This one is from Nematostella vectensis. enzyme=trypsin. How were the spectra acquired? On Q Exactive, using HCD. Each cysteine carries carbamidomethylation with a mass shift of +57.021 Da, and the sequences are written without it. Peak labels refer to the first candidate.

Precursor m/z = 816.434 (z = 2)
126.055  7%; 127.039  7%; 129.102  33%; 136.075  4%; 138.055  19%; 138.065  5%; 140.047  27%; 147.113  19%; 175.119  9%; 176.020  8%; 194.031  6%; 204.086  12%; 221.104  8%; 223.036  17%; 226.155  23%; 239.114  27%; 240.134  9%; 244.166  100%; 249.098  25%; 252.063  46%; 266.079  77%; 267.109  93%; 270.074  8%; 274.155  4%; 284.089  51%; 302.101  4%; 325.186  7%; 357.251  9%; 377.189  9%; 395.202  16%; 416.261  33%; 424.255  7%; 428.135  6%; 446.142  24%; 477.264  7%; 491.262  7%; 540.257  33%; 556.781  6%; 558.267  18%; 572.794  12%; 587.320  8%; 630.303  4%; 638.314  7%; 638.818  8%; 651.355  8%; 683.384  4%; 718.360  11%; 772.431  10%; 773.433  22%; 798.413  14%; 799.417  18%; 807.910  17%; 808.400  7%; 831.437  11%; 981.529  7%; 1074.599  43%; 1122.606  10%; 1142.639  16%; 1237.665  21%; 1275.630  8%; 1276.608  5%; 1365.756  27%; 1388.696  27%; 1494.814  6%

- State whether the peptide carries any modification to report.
  Nope.

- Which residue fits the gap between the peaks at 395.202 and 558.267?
  Gap 163.065: tyrosine (Y), residue mass 163.063.

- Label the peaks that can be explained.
  y1 +K	147.113
y2 +P	244.166
y3 +L	357.251
y5 +YM	651.355
y9	1074.599
y10 +Y	1237.665
y11 +K	1365.756
y11^2+	683.384
y12 +E	1494.814
b2 +HE	267.109
b3 +K	395.202
b4 +Y	558.267
b8^2+	491.262
b9^2+ +Y	572.794
b10 +M	1275.630
b10^2+	638.314
b11 +L	1388.696
y1-H2O	129.102
y2-H2O	226.155
b2-H2O	249.098
b4-H2O	540.257
a2	239.114
PLN internal	325.186
PLNV internal	424.255
PLNVY internal	587.320
PLNVYM internal	718.360
imm Y	136.075
b10^2+ M+1	638.818

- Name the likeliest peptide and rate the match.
    HEKYPLNVYMLPK | confident

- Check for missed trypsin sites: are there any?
  1, namely after K3.

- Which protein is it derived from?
  Adenosylhomocysteinase (NEMVEDRAFT_v1g234207, A7RME1), residues 378 to 390.

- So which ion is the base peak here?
  You are looking at y2 at m/z 244.166, which corresponds to the last 2 residues (PK), charge 1+.